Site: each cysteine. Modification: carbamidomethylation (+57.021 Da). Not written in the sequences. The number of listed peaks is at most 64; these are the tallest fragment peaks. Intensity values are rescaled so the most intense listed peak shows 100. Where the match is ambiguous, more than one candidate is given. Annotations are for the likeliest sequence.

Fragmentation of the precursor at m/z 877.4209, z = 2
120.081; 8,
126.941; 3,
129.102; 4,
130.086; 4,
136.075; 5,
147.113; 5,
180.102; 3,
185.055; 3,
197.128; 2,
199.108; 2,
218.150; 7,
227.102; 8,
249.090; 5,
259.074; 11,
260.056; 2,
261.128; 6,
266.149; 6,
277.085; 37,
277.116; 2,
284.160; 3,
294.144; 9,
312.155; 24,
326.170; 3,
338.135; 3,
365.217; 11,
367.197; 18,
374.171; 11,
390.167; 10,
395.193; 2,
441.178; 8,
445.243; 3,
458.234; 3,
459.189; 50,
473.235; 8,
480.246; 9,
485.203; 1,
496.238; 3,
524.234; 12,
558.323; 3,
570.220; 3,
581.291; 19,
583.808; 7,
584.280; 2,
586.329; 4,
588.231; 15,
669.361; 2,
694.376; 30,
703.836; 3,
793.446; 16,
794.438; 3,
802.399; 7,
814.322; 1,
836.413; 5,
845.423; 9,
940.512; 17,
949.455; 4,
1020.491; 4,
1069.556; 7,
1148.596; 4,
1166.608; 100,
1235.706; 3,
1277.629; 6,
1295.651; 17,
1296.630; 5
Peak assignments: 147.11 y1 +K, 218.15 y2 +A, 365.22 y3 +F, 480.25 y4 +D, 581.29 y5 +T, 694.38 y6 +L, 793.45 y7 +V, 940.51 y8 +F, 1069.56 y9 +E, 1166.61 y10 +P, 583.81 y10++, 1295.65 y11 +E, 312.16 b3 +[Gln->pyro-Glu]-QSL, 459.19 b4 +M[Oxidation], 588.23 b5 +E, 814.32 b7 +PE, 129.10 y1-H2O, 130.09 y1-NH3, 1148.60 y10-H2O, 1277.63 y11-H2O, 294.14 b3-H2O, 395.19 b4-CH4SO, 441.18 b4-H2O, 524.23 b5-CH4SO, 570.22 b5-H2O, 284.16 a3, 845.42 precursor-CH4SO++, 199.11 internal EP-CO, 227.10 internal EP, 249.09 internal M[Oxidation]E-CO, 259.07 internal M[Oxidation]E-H2O, 261.13 internal LM[Oxidation], 277.09 internal M[Oxidation]E, 277.12 internal EF, 374.17 internal PEF, 390.17 internal LM[Oxidation]E, 473.24 internal PEFV, 120.08 F immonium
Proposed sequence: [Gln->pyro-Glu]-QSLM[Oxidation]EPEFVLTDFAK (secure)
Molecular formula: C80H120N16O26S
Calculated monoisotopic mass: 1752.8280 Da
Mass error: -0.5 ppm
Intensity explained: 83%
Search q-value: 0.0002
From protein: E1 ubiquitin-activating enzyme (UBA1, A0A2B4S6K8)
Species: Stylophora pistillata
Measured neutral mass: 1752.827 Da

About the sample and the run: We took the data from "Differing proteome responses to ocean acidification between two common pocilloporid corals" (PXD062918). Derived from Stylophora pistillata. Sample conditions: material: whole body tissue; treatment: seawater pCO2 ~940 ppm; time: 62 days; medium: seawater at 28 C; method: Q Exactive HF, label-free. Enzyme: trypsin. Fragmented using HCD.